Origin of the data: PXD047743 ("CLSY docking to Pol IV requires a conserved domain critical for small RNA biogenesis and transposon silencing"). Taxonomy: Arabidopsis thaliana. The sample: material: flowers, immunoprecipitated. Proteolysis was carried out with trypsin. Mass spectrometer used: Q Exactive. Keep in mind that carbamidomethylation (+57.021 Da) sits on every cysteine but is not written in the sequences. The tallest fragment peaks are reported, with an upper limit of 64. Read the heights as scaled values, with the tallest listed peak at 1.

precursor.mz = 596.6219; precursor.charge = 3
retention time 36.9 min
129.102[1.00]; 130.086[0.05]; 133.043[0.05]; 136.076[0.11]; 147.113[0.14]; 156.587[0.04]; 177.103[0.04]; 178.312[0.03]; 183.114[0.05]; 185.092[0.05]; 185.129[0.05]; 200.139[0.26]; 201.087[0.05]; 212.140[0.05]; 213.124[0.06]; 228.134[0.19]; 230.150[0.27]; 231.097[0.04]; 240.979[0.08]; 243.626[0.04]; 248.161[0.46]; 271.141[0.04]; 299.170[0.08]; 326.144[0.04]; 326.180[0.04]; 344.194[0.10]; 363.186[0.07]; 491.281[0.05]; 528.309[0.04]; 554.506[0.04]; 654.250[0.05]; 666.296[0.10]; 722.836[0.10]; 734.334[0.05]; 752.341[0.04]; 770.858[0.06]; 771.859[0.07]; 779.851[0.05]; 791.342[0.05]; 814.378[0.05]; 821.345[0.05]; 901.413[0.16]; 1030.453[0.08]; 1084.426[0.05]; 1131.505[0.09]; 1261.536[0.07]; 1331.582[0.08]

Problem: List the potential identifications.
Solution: TKNLAETESCYKDTK
P(correct): 0.99

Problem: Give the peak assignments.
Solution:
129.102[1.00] y1-H2O; 130.086[0.05] y1-NH3; 133.043[0.05] immonium C(cam); 136.076[0.11] immonium Y; 147.113[0.14] y1; 156.587[0.04] ?; 177.103[0.04] ?; 178.312[0.03] ?; 183.114[0.05] ?; 185.092[0.05] ?; 185.129[0.05] int LA; 200.139[0.26] int NL-CO; 201.087[0.05] int AE; 212.140[0.05] b2-H2O; 213.124[0.06] b2-NH3; 228.134[0.19] int NL; 230.150[0.27] b2; 231.097[0.04] int ET; 240.979[0.08] ?; 243.626[0.04] ?; 248.161[0.46] y2; 271.141[0.04] ?; 299.170[0.08] int NLA; 326.144[0.04] ?; 326.180[0.04] b3-H2O; 344.194[0.10] b3; 363.186[0.07] y3; 491.281[0.05] y4; 528.309[0.04] b5; 554.506[0.04] ?; 654.250[0.05] ?; 666.296[0.10] y11²⁺; 722.836[0.10] y12²⁺; 734.334[0.05] ?; 752.341[0.04] ?; 770.858[0.06] b13²⁺; 771.859[0.07] ?; 779.851[0.05] y13²⁺; 791.342[0.05] ?; 814.378[0.05] y6; 821.345[0.05] ?; 901.413[0.16] y7; 1030.453[0.08] y8; 1084.426[0.05] ?; 1131.505[0.09] y9; 1261.536[0.07] ?; 1331.582[0.08] y11

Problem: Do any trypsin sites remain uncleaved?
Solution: 2: after K2 and K12.

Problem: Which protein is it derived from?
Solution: Photosynthetic NDH subunit of lumenal location 3, chloroplastic (PNSL3, Q9SGH4), residues 195 to 209; it is shared, with other genes numbering 1.

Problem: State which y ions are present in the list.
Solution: y1, y2, y3, y4, y6, y7, y8, y9, y11, y12 and y13.

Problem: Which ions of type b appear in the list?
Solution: b2, b3, b5 and b13.